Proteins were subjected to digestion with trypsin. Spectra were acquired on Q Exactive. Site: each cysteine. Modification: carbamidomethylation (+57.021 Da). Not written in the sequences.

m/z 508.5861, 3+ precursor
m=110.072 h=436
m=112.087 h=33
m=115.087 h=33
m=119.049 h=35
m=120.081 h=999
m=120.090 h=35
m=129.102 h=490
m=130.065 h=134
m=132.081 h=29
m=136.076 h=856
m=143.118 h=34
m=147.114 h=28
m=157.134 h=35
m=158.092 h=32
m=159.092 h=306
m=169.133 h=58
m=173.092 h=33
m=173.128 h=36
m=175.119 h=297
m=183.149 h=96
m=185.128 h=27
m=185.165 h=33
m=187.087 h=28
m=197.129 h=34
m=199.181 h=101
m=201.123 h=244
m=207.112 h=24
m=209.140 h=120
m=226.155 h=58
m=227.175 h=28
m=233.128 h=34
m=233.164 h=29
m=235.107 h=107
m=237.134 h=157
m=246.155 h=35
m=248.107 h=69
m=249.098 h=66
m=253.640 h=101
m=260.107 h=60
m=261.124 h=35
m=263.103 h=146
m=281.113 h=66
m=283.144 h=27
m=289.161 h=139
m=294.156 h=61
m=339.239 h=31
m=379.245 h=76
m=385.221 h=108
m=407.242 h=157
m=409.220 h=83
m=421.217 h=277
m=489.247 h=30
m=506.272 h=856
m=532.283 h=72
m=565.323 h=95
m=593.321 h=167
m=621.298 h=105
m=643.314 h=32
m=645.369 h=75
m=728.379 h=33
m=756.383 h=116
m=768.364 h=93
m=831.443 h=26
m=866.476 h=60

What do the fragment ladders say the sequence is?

With m/z 508.5861 and charge 3+, the precursor has a neutral mass of 1522.736 Da.

Beginning at water plus a proton (19.018), read the y ions from the C-terminus:
y1 175.119: +156.101 = R
y2 246.155: +71.036 = A
y3 409.220: +163.065 = Y
y4 506.272: +97.052 = P
y5 621.298: +115.026 = D
y6 768.364: +147.066 = F
Spacing between the final y ion and MH+: 755.38 = residues not identified by this step

Start at 1.007 (a proton) and follow the b series from the N-terminus:
b2 237.134: +236.127 = perhaps H + V (order unknown)
b3 294.156: +57.022 = G
b4 407.242: +113.086 = L/I
b5 593.321: +186.079 = W
b6 756.383: +163.062 = Y

Reading, N- to C-terminus: [236.127]GLWYFDPYAR (unresolved stretches are given as masses). I and L are not distinguished.

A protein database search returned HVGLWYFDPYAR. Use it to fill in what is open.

236.127: HV, 236.127 by calculation
The whole peptide comes to 1522.736 Da, against 1522.736 measured.

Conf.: 0.99
Assigned peaks: 120.08 is immonium F | 136.08 is immonium Y | 506.27 is y4 | 110.07 is immonium H | 159.09 is immonium W | 175.12 is y1 | 593.32 is b5 | 407.24 is b4 | 237.13 is b2 | 263.10 is internal FD | 209.14 is a2 | 756.38 is b6 | 235.11 is internal YA | 621.30 is y5 | 253.64 is y4(2+) | 565.32 is a5 | 768.36 is y6 | 409.22 is y3 | 379.25 is a4 | 294.16 is b3 | 246.16 is y2 | 261.12 is internal PY | 233.13 is internal PY-CO | 112.09 is immonium R-NH3 | 158.09 is y1-NH3 | 489.25 is y4-NH3 | 207.11 is internal YA-CO